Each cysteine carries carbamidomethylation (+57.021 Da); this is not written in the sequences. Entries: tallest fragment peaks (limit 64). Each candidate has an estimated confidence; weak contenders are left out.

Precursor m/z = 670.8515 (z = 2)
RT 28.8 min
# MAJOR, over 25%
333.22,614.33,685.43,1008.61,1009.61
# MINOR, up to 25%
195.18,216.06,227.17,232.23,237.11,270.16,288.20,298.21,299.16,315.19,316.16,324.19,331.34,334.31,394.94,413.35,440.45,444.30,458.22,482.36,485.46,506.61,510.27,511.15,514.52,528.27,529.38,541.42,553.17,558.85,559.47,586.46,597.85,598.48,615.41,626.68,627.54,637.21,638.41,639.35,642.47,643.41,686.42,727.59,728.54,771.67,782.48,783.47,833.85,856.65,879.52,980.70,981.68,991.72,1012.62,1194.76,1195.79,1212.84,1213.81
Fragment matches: 333.22 [y2+], 559.47 [y4+], 727.59 [y6+], 1012.62 [y8+], 627.54 [y10++], 216.06 [b2+], 485.46 [b4+], 614.33 [b5+], 685.43 [b6+], 782.48 [b7+], 879.52 [b8+], 1008.61 [b9+], 1194.76 [b10+], 315.19 [y2-H2O+], 316.16 [y2-NH3+], 444.30 [y3-H2O+], 541.42 [y4-H2O+], 638.41 [y5-H2O+], 615.41 [b5+ isotope], 686.42 [b6+ isotope], 728.54 [y6+ isotope], 783.47 [b7+ isotope], 1009.61 [b9+ isotope], 1195.79 [b10+ isotope]
Interpretation: SQLREAPPEWK
Conf.: 0.99
Formula: C60H93N17O18; Explained intensity: 72%; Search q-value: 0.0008; Order not fixed by the main ion series: none

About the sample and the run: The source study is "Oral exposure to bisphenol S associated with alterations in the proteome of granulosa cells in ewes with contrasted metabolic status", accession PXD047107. This sample is of Ovis aries origin. Recorded for this sample: strain: Ile-de-France; material: granulosa cells from preovulatory follicles; fraction: gel band 2. Protease: trypsin. The instrument was LTQ Orbitrap Velos. Fragment masses are of low resolution, good to about 0.5 m/z.